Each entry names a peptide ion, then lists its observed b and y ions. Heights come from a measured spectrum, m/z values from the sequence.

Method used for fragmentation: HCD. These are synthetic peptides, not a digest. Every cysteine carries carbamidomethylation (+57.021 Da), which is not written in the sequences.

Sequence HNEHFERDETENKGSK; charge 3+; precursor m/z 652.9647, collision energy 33
147.11 23 y1
234.14 19 y2
252.11 67 b2
291.17 49 y3
381.15 21 b3
419.26 9 y4
475.71 5 b7^2
518.21 7 b4
533.23 9 b8^2
533.30 11 y5
582.29 12 y10^2
597.75 9 b9^2
646.81 5 y11^2
648.27 14 b10^2
712.79 16 b11^2
720.34 14 y12^2
763.39 9 y7
769.82 19 b12^2
788.87 40 y13^2
833.86 23 b13^2
853.39 68 y14^2
862.37 12 b14^2
892.44 11 y8
905.89 11 b15^2
910.41 100 y15^2
1007.46 5 y9

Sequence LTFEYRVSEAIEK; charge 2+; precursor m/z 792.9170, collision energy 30
147.11 74 y1
215.14 25 b2
276.16 93 y2
389.24 25 y3
460.28 33 y4
491.25 4 b4
547.80 13 y9^2
563.28 13 b9^2
589.32 6 y5
598.80 22 b10^2
655.34 3 b11^2
676.35 13 y6
685.85 32 y11^2
736.38 30 y12^2
775.42 14 y7
810.41 6 b6
909.48 4 b7
931.52 7 y8
996.51 7 b8
1094.58 14 y9
1125.56 42 b9
1196.59 99 b10
1223.63 10 y10
1309.68 100 b11
1370.70 16 y11
1438.72 61 b12
1471.74 3 y12

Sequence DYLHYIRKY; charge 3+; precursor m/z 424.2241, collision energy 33
182.08 27 y1
279.10 6 b2
310.18 8 y2
371.72 3 y5^2
440.25 88 y6^2
466.28 8 y3
496.79 17 y7^2
545.30 8 b8^2
578.32 3 y8^2
579.36 41 y4
742.42 100 y5
879.48 13 y6

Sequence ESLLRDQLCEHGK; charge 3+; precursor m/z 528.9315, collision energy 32
147.11 19 y1
204.13 31 y2
217.08 15 b2
315.64 12 y5^2
330.17 7 b3
341.19 38 y3
372.18 10 y6^2
436.21 3 y7^2
443.25 3 b4
470.24 20 y4
478.26 2 b8^2
493.72 1 y8^2
571.77 67 y9^2
628.31 100 y10^2
630.27 98 y5
684.86 75 y11^2
719.84 12 b12^2
728.37 48 y12^2
743.35 27 y6
842.44 6 b7
871.41 3 y7
955.52 2 b8
986.44 6 y8
1115.55 4 b9

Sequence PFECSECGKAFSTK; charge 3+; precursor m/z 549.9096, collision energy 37
147.11 100 y1
245.13 91 b2
248.16 65 y2
335.19 84 y3
341.20 2 y6^2
369.71 6 y7^2
374.17 54 b3
449.73 29 y8^2
482.26 59 y4
514.25 6 y9^2
534.20 25 b4
553.30 99 y5
557.76 26 y10^2
583.73 6 b10^2
621.23 13 b5
637.78 67 y11^2
657.27 1 b11^2
681.39 22 y6
702.30 29 y12^2
738.41 72 y7
750.28 10 b6
775.83 27 y13^2
898.45 66 y8
910.31 5 b7
967.33 4 b8
1027.49 26 y9
1095.42 3 b9
1114.52 56 y10
1274.55 23 y11
1403.59 2 y12

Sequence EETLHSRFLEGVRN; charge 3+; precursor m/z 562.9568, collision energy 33
133.06 17 y1
259.09 12 b2
289.16 2 y2
360.14 7 b3
427.21 5 b7^2
445.25 14 y4
495.78 6 y8^2
500.75 2 b8^2
539.29 64 y9^2
557.29 90 b9^2
574.29 15 y5
607.82 100 y10^2
610.28 2 b5
621.81 2 b10^2
664.37 31 y11^2
687.38 5 y6
714.89 59 y12^2
779.41 10 y13^2
834.45 3 y7

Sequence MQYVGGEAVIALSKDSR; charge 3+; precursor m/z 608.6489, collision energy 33
175.12 14 y1
260.11 100 b2
262.15 75 y2
377.18 8 y3
388.72 5 y7^2
423.17 32 b3
445.26 11 y8^2
494.79 6 y9^2
505.27 7 y4
530.31 8 y10^2
592.30 37 y5
594.83 4 y11^2
623.34 11 y12^2
651.85 48 y13^2
701.39 27 y14^2
705.39 40 y6
776.43 78 y7
782.92 28 y15^2
836.36 3 b8
846.95 2 y16^2
889.51 79 y8
935.43 3 b9
988.58 30 y9
1059.62 19 y10
1188.66 4 y11
1245.68 7 y12
1302.70 30 y13
1401.77 2 y14

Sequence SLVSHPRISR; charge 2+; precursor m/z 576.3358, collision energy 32
175.12 100 y1
201.12 48 b2
300.19 14 b3
314.70 8 y5^2
383.23 17 y6^2
387.22 8 b4
426.74 29 y7^2
476.28 38 y8^2
524.28 22 b5
628.39 36 y5
852.48 11 y7
977.55 23 b9

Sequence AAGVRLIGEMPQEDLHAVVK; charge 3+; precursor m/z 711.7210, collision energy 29
143.08 4 b2
147.11 26 y1
173.13 3 y3^2
246.18 12 y2
341.22 3 b7^2
345.25 5 y3
391.23 4 y7^2
416.29 7 y4
434.26 8 b9^2
455.27 4 b5
455.75 2 y8^2
519.78 3 y9^2
553.35 11 y5
568.31 100 y10^2
633.83 12 y11^2
666.43 9 y6
681.44 11 b7
738.46 6 b8
781.46 14 y7
790.91 3 b15^2
859.44 7 b16^2
867.50 84 b9
894.96 10 b17^2
910.50 31 y8
944.49 15 b18^2
994.03 6 b19^2
996.04 3 y18^2
998.55 92 b10
1031.56 3 y19^2
1038.56 12 y9
1135.61 37 y10

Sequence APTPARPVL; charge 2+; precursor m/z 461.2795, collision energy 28
132.10 3 y1
169.10 20 b2
270.14 15 b3
326.71 31 y6^2
328.22 1 y3
377.23 7 y7^2
395.73 1 b8^2
425.76 15 y8^2
484.32 2 y4
555.36 9 y5
594.34 1 b6
652.41 100 y6
753.46 34 y7
790.46 1 b8
850.51 3 y8

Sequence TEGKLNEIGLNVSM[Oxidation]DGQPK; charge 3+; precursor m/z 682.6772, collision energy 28
147.11 4 y1
231.10 18 b2
244.17 38 y2
372.22 1 y3
386.70 4 b7^2
389.67 10 y7^2
416.21 5 b4
429.25 17 y4
439.21 7 y8^2
471.75 8 b9^2
496.23 6 y9^2
528.29 8 b10^2
529.30 5 b5
544.27 13 y5
552.77 1 y10^2
585.31 18 b11^2
634.85 16 b12^2
637.82 3 y12^2
643.34 4 b6
691.31 18 y6
772.38 29 b7
778.34 100 y7
809.39 2 b15^2
877.41 25 y8
885.47 20 b8
901.93 2 b17^2
908.47 11 y17^2
942.49 36 b9
991.45 34 y9
1055.57 14 b10
1104.54 2 y10
1161.56 13 y11
1169.62 10 b11
1268.68 1 b12

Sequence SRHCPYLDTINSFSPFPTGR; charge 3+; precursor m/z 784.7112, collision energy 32
175.12 24 y1
244.14 6 b2
333.19 5 y3
337.68 7 y6^2
381.20 17 b3
401.18 18 b6^2
430.24 44 y4
457.72 8 b7^2
515.23 49 b8^2
541.23 37 b4
565.76 47 b9^2
577.31 5 y5
622.30 5 b10^2
674.36 100 y6
679.32 8 b11^2
722.84 15 b12^2
761.39 82 y7
776.39 7 y14^2
801.35 8 b6
908.46 32 y8
914.43 16 b7
995.49 35 y9
1029.46 19 b8
1109.54 67 y10
1243.59 8 b10

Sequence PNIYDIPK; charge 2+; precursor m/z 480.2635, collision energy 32
147.11 16 y1
212.10 60 b2
244.17 100 y2
325.19 17 b3
357.25 17 y3
472.28 10 y4
488.25 4 b4
603.28 24 b5
635.34 24 y5
716.36 3 b6
748.42 18 y6
862.47 27 y7

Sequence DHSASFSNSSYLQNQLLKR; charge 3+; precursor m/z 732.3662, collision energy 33
175.12 25 y1
253.09 100 b2
303.21 15 y2
340.13 18 b3
366.65 1 b7^2
386.25 3 y6^2
411.16 8 b4
416.30 15 y3
423.67 3 b8^2
450.27 4 y7^2
467.19 4 b9^2
498.19 9 b5
506.82 8 y8^2
529.38 15 y4
588.35 6 y9^2
631.86 5 y10^2
645.26 8 b6
657.44 12 y5
675.38 5 y11^2
732.40 29 y12^2
771.48 42 y6
775.92 7 y13^2
846.34 8 b8
849.45 6 y14^2
892.97 10 y15^2
899.54 56 y7
928.49 13 y16^2
933.37 5 b9
972.00 18 y17^2
1012.63 38 y8
1020.40 9 b10
1175.69 14 y9
1183.47 6 b11
1262.72 11 y10
1296.55 3 b12
1349.75 8 y11
1463.80 3 y12
1550.83 3 y13